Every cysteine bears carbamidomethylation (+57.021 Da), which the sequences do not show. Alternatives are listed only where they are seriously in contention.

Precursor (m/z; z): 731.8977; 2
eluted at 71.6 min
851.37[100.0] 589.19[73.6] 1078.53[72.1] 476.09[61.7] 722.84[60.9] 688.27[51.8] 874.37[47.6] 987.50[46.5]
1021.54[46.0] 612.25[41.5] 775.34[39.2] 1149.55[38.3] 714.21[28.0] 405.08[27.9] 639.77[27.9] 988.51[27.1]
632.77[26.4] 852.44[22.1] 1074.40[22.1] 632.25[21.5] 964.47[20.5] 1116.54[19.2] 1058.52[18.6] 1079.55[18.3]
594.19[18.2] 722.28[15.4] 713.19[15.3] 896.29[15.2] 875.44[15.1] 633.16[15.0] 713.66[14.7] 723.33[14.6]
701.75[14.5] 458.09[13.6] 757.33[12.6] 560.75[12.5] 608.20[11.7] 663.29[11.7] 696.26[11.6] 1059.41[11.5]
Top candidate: ALEAGGLYVIATER
Probability: 99%
Chemical formula: C65H107N17O21 | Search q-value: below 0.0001
Fragment annotation: y3+ at 405.08, y4-H2O+ at 458.09, y4+ at 476.09, y5+ at 589.19, b7-H2O+ at 594.19, b7+ at 612.25, y12++ at 639.77, y6+ at 688.27, y13++ at 696.26, precursor-H2O++ at 722.84, b8-H2O+ at 757.33, b8+ at 775.34, y7+ at 851.37, y7+ isotope at 852.44, b9+ at 874.37, b9+ isotope at 875.44, y8+ at 964.47, b10+ at 987.50, b10+ isotope at 988.51, y9+ at 1021.54, b11+ at 1058.52, b11+ isotope at 1059.41, y10+ at 1078.53, y10+ isotope at 1079.55, y11+ at 1149.55

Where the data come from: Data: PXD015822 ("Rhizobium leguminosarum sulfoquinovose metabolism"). Biological source: Rhizobium cf. leguminosarum. The sample: material: whole cell lysate; treatment: sulfoquinovose. Protein digestion was performed with trypsin. Acquisition details: instrument LTQ Orbitrap Elite, fragmentation CID. The fragment scans are low resolution (about ±0.5 m/z).